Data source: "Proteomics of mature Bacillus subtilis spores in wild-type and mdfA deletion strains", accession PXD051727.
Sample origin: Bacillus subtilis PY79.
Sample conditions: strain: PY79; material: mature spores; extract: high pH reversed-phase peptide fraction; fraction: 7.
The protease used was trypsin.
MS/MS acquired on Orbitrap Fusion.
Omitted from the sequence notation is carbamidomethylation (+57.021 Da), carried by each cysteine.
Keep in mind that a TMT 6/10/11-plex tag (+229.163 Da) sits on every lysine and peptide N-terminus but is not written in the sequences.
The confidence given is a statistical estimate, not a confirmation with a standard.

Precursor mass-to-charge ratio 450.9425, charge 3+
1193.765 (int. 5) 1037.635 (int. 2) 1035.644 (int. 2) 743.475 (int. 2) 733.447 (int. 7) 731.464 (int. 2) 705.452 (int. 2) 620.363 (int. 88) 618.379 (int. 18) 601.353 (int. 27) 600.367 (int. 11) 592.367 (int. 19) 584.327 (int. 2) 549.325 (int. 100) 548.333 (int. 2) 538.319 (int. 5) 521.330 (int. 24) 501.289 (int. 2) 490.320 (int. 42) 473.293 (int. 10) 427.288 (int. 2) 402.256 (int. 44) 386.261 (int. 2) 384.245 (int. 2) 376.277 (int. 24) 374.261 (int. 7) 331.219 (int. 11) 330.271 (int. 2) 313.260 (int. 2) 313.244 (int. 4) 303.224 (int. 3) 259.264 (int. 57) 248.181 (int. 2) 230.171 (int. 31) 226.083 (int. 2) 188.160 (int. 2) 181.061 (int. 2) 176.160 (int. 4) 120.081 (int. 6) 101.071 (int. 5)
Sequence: TAFALQNK
Assignment confidence: 99%
Competing matches: n/a
Monoisotopic mass: 1349.8073 Da | Intensity explained: 83% | Cleavages seen: 7 of 7 | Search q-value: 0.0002 | Stretches of unproven order: none
Peaks accounted for:
b3	549.325
b4	620.363
b2	402.256
y2	490.320
cleaved tag	230.171
y3-NH3	601.353
y1	376.277
a3	521.330
a4	592.367
y3	618.379
y3-H2O	600.367
b1	331.219
y2-NH3	473.293
b5	733.447
a2	374.261
immonium F	120.081
immonium Q	101.071
a1	303.224
b2-H2O	384.245
a5	705.452
y4	731.464